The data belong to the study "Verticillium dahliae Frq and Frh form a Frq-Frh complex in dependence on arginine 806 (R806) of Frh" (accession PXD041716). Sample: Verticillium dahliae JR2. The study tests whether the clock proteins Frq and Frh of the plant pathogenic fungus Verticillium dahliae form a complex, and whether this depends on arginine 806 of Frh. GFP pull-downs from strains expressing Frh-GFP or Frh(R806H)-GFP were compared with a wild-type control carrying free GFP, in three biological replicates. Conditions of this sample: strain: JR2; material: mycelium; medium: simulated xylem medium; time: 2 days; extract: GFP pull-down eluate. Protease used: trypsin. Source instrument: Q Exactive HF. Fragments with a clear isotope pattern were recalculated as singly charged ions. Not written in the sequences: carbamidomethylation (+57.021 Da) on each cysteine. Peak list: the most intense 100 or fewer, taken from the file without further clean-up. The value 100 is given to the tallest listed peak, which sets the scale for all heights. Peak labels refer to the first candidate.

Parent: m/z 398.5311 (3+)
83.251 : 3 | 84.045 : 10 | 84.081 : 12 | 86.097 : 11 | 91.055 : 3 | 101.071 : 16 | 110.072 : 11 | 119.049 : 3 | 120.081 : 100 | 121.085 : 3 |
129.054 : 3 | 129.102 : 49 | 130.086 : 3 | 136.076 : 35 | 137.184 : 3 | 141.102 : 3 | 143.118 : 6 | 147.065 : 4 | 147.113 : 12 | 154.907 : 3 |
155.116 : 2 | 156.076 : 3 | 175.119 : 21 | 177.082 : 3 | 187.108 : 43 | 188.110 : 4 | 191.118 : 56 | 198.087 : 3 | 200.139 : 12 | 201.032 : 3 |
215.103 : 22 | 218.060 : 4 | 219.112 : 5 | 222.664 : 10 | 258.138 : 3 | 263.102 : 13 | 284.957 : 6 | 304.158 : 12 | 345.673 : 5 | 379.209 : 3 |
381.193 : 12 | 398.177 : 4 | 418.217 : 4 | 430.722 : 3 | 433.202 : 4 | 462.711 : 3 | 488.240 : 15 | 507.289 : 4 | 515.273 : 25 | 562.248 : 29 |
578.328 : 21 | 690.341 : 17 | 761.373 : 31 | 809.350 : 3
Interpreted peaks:
ion	m/z
y1	175.12
y2	304.16
y4	562.25
y5	690.34
y5²⁺	345.67
y7²⁺	430.72
y8²⁺	488.24
b2	219.11
b4	433.20
b7	761.37
b7²⁺	381.19
a2	191.12
int. DV-CO	187.11
int. AK	200.14
int. DV	215.10
int. FD	263.10
immonium E-H2O	84.05
immonium K-NH3	84.08
immonium F	120.08
immonium F iso1	121.09
int. DV-CO iso1	188.11
Likeliest peptide: AFDVAKEEER (confidence 0.99)
Calculated monoisotopic mass: 1192.5724 Da | Precursor mass error: -0.8 ppm | Matched intensity: 61% | Bond coverage: 8 of 9 | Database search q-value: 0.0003 | Order not shown by the fragments: A1-F2